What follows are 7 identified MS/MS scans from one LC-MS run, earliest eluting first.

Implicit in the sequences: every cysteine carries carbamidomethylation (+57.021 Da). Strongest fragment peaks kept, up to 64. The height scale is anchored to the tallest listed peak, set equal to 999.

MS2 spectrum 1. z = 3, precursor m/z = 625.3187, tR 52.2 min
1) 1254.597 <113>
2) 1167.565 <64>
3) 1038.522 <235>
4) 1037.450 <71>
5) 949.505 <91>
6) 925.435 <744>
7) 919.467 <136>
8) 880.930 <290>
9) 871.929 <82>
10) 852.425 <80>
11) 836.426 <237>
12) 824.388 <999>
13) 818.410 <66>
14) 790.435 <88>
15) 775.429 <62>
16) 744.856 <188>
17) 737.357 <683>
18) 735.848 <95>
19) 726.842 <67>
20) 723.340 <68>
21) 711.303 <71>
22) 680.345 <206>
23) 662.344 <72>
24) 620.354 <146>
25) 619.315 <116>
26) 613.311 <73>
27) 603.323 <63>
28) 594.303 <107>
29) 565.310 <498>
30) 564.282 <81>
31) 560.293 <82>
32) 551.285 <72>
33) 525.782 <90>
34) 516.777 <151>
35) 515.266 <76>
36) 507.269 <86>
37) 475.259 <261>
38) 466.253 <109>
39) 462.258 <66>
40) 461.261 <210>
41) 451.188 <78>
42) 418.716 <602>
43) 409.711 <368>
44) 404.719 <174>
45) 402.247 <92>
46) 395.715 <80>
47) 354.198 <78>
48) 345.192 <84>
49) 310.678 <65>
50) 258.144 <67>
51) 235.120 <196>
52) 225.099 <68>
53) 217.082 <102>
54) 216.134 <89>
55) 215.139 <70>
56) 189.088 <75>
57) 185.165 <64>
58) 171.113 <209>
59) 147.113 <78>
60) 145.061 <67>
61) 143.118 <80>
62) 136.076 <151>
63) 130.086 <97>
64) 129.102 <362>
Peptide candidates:
- LGSKPHSELTSGDYNRL | 99%
Peak identities:
136.076 Y immonium
143.118 a2
145.061 GS internal
171.113 b2
189.088 TS internal
215.139 LT internal
216.134 SK internal
217.082 SE internal
225.099 HS internal
235.120 PH internal
258.144 b3
310.678 b6++
345.192 b7-H2O++
354.198 b7++
402.247 y3
409.711 b8-H2O++
418.716 b8++
466.253 b9-H2O++
475.259 b9++
516.777 b10-H2O++
525.782 b10++
560.293 b11-H2O++
564.282 PHSEL internal
565.310 y4
603.323 b6-NH3
619.315 parent-H2O+++
620.354 b6
680.345 y5
735.848 y13-H2O++
737.357 y6
744.856 y13++
818.410 b8-H2O
824.388 y7
836.426 b8
852.425 y15++
871.929 b16++
880.930 y16++
925.435 y8
949.505 b9
1038.522 y9
1167.565 y10
1254.597 y11

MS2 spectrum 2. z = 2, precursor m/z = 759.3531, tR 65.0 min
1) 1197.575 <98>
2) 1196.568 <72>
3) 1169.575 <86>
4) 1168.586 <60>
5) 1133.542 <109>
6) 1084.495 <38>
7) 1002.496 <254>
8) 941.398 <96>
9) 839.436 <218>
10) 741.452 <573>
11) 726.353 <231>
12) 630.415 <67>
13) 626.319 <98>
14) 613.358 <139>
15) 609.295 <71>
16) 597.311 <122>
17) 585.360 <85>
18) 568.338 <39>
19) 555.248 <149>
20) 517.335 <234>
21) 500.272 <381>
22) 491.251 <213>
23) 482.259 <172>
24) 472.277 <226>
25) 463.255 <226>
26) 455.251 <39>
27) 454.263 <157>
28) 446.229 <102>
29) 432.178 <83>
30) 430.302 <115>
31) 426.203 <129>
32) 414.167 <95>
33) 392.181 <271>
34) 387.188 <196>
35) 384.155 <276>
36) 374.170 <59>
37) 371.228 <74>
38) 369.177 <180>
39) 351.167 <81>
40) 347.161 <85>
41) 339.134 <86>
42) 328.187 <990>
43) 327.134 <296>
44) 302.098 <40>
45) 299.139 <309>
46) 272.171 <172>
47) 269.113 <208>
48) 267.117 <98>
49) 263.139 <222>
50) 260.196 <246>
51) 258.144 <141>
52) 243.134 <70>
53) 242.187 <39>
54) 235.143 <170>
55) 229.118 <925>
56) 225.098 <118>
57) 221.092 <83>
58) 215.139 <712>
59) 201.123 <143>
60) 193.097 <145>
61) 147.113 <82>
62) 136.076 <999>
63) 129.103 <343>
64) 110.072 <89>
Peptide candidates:
- GYYMYIETSHPR picked at isotope +1 | 90%
Peak identities:
110.072 H immonium
136.076 Y immonium
193.097 a2
221.092 b2
272.171 y2
384.155 b3
597.311 y5
726.353 y6
839.436 y7
1002.496 y8
1133.542 y9

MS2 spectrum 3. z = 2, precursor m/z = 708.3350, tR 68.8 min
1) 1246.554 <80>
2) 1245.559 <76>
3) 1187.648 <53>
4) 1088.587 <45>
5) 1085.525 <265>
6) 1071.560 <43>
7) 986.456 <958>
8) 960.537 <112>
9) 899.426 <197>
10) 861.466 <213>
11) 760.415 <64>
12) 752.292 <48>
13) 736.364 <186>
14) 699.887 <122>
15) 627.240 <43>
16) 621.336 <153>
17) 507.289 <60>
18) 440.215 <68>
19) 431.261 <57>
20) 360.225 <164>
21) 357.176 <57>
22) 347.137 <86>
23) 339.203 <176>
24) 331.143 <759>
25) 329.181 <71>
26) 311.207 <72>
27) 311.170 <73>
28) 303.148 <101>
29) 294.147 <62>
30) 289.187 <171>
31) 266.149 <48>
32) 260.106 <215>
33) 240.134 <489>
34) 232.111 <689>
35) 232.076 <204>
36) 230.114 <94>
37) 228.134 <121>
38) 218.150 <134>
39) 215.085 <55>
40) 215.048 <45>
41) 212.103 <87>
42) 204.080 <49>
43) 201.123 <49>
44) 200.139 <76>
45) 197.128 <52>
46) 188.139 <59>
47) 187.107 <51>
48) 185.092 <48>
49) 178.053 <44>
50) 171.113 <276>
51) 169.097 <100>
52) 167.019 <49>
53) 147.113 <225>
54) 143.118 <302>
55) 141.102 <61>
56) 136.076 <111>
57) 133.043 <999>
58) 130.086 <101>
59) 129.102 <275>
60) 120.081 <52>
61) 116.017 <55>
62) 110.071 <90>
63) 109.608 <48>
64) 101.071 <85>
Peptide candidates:
- VACVSYDNFAAAK | 99%
Peak identities:
120.081 F immonium
129.102 y1-H2O
130.086 y1-NH3
133.043 C(cam) immonium
136.076 Y immonium
143.118 a2
147.113 y1
169.097 VS-H2O internal
171.113 b2
187.107 VS internal
200.139 y2-H2O
201.123 y2-NH3
204.080 AC-CO internal
218.150 y2
232.076 AC internal
232.111 CV-CO internal
260.106 CV internal
289.187 y3
303.148 a3
311.170 y6++
331.143 b3
347.137 CVS internal
360.225 y4
507.289 y5
621.336 y6
736.364 y7
899.426 y8
986.456 y9
1085.525 y10
1245.559 y11
1246.554 y11 13C

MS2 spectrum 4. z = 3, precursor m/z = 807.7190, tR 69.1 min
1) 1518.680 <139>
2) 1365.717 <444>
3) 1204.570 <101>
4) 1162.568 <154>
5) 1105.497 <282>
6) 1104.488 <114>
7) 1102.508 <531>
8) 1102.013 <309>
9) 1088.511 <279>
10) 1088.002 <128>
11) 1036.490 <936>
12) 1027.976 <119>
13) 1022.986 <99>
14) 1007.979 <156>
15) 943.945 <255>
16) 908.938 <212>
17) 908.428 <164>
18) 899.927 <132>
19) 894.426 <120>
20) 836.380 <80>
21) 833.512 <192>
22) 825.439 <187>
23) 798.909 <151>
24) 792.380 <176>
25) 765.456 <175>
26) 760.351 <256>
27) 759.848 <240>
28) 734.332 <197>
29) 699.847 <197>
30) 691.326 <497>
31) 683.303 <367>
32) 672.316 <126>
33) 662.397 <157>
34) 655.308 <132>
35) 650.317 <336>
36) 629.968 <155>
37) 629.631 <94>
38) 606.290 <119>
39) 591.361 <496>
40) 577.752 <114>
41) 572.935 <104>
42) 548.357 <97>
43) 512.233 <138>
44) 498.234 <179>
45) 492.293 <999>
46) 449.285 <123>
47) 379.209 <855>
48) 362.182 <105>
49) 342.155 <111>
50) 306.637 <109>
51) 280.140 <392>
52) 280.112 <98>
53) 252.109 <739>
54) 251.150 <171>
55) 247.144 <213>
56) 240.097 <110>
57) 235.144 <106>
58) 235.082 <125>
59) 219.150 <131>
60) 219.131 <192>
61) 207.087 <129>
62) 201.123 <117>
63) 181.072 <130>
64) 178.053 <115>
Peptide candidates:
- RCGTHAPGWMVGAHPTVAQGMVT | 99%
Peak identities:
201.123 y2-H2O
219.131 y2
306.637 b5++
342.155 b6++
512.233 b9++
577.752 b10++
606.290 y6
655.308 a6
683.303 b6
691.326 b13++
699.847 y14++
759.848 b14++
760.351 b14++ 13C
899.927 b17-NH3++
908.428 b17++
908.938 b17++ 13C
943.945 b18++
1007.979 b19++
1027.976 b20-NH3++
1036.490 b20++
1102.013 b21++
1102.508 b21++ 13C
1518.680 b14

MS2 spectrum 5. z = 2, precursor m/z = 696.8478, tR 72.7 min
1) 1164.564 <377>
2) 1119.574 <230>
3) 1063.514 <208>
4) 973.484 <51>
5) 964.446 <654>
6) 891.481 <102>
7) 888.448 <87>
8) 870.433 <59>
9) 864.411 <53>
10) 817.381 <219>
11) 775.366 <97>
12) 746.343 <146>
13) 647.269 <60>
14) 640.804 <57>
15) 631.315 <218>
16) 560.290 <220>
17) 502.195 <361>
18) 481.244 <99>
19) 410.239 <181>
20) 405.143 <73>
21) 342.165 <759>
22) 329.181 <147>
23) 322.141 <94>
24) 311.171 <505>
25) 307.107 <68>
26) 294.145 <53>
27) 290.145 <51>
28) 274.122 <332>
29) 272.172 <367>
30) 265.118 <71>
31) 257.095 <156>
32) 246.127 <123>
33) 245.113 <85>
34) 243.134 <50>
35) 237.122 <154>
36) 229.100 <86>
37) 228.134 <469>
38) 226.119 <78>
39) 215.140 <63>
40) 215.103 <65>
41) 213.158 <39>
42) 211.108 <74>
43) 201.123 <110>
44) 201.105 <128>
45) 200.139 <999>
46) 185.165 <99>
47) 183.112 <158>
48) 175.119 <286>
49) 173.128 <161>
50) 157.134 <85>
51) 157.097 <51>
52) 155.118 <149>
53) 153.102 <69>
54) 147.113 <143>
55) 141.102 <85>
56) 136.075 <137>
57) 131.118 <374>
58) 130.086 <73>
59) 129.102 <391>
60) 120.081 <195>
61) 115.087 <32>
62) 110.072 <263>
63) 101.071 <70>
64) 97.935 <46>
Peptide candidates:
- NITVFADNQVDR picked at isotope +1 | 99%
Peak identities:
101.071 Q immonium
120.081 F immonium
173.128 TV-CO internal
175.119 y1
183.112 TV-H2O internal
200.139 a2
201.123 TV internal
211.108 b2-NH3
215.103 VD internal
215.140 IT internal
228.134 b2
290.145 y2
311.171 b3-H2O
329.181 b3
410.239 b4-H2O
631.315 y5
746.343 y6
817.381 y7
964.446 y8
1063.514 y9
1164.564 y10

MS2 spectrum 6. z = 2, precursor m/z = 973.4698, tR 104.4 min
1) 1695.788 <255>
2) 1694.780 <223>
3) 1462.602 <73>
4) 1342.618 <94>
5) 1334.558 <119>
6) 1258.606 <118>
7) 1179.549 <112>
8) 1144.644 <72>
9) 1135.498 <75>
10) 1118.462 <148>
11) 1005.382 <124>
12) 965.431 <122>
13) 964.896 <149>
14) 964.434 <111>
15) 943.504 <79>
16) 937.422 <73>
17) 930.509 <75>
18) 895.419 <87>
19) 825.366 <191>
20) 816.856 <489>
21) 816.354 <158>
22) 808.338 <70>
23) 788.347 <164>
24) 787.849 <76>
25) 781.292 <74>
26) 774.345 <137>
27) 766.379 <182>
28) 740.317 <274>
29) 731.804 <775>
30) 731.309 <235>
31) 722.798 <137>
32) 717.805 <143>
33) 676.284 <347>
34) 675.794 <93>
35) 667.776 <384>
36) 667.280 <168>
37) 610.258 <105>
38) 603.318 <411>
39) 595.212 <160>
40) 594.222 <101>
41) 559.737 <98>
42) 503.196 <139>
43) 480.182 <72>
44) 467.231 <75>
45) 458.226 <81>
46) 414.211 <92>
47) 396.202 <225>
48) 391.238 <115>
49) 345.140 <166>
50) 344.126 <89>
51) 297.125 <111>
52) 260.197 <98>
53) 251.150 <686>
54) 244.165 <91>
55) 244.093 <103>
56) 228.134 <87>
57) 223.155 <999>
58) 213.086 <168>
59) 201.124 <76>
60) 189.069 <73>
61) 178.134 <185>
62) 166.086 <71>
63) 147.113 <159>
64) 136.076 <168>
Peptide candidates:
- HIYCLSYLEYPDMLK picked at isotope +1 | 99%
Peak identities:
136.076 Y immonium
147.113 y1
223.155 a2
251.150 b2
260.197 y2
344.126 PDM internal
391.238 y3
396.202 b3-H2O
414.211 b3
603.318 y5
766.379 y6
895.419 y7
937.422 b7
1179.549 b9
1258.606 y10
1342.618 b10
1694.780 y13
1695.788 y13 13C

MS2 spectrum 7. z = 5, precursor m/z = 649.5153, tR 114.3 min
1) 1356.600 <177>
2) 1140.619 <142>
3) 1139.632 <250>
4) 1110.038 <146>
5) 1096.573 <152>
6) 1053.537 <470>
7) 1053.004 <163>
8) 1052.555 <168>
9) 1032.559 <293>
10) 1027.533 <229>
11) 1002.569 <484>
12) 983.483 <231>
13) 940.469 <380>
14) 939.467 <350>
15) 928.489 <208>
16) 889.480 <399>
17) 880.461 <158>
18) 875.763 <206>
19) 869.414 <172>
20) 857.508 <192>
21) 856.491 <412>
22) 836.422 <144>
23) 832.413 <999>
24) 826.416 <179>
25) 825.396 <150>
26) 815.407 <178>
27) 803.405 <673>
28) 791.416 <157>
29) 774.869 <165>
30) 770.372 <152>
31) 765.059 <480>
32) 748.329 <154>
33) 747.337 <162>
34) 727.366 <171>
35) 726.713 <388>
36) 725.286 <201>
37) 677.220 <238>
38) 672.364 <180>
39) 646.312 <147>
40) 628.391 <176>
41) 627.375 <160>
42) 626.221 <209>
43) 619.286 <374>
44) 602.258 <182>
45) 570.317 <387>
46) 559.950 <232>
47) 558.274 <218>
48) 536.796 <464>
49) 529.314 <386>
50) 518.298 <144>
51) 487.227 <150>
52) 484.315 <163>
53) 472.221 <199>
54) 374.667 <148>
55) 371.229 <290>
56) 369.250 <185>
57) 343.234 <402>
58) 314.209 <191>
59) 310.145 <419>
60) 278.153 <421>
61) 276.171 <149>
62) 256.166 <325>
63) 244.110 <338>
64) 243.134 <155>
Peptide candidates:
- FKNNDESDDYYRDVQTLHLELQQIMK picked at isotope +1 | 90%
Peak identities:
276.171 b2
278.153 y2
310.145 b5++
374.667 b6++
487.227 b4-NH3
570.317 y9++
602.258 b5-NH3
619.286 b5
672.364 y16+++
726.713 y17+++
748.329 b6
765.059 y18+++
803.405 y19+++
832.413 y20+++
889.480 y7
1002.569 y8
1139.632 y9

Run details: Taxon: Nematostella vectensis. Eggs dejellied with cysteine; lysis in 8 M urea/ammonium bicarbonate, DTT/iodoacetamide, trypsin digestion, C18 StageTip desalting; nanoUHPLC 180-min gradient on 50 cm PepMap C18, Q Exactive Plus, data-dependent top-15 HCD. Proteolysis was carried out with trypsin. Fragmentation used: HCD.